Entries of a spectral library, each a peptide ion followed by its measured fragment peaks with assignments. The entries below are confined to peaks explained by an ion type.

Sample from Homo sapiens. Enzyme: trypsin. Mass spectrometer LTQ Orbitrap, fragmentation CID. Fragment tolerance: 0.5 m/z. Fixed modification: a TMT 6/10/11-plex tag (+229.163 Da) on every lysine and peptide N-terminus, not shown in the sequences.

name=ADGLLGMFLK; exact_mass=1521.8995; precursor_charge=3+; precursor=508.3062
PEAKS
318.8 = 7.5 (y3++)
376.3 = 39.0 (y1)
377.3 = 5.4 (y1 isotope)
378.7 = 4.2 (b6++)
384.3 = 2.1 (y4++)
412.9 = 2.4 (y5++)
444.3 = 15.4 (b7++)
489.3 = 38.1 (y2)
490.4 = 5.7 (y2 isotope)
502.4 = 3.9 (precursor-H2O+++)
517.9 = 55.8 (b8++)
574.5 = 100.0 (b9++)
586.3 = 1.7 (b4)
636.4 = 16.3 (y3)
637.5 = 2.9 (y3 isotope)
699.4 = 4.9 (b5)
700.3 = 1.0 (b5 isotope)
756.4 = 15.2 (b6)
757.5 = 4.7 (b6 isotope)
887.5 = 15.3 (b7)
888.5 = 6.7 (b7 isotope)
1034.6 = 3.3 (b8)
1035.6 = 1.5 (b8 isotope)
END
Estimated confidence: 0.99

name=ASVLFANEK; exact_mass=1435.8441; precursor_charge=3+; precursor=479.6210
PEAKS
301.2 = 2.2 (b1)
310.2 = 8.4 (y3++)
345.8 = 9.5 (y4++)
374.4 = 76.0 (b5++)
376.2 = 29.9 (y1)
377.2 = 3.5 (y1 isotope)
410.2 = 100.0 (b6++)
466.8 = 11.0 (b7++ or y6-H2O++)
473.9 = 24.6 (precursor-H2O+++)
505.2 = 15.1 (y2)
506.4 = 4.1 (y2 isotope)
531.5 = 56.5 (b8++)
600.3 = 24.3 (b4)
602.2 = 29.1 (y3-NH3)
603.3 = 7.8 (y3-NH3 isotope)
619.3 = 18.7 (y3)
620.3 = 6.1 (y3 isotope)
673.3 = 32.8 (y4-NH3)
674.3 = 9.2 (y4-NH3 isotope)
747.4 = 21.5 (b5)
818.4 = 8.9 (b6)
819.3 = 4.7 (b6 isotope)
END
Estimated confidence: 0.99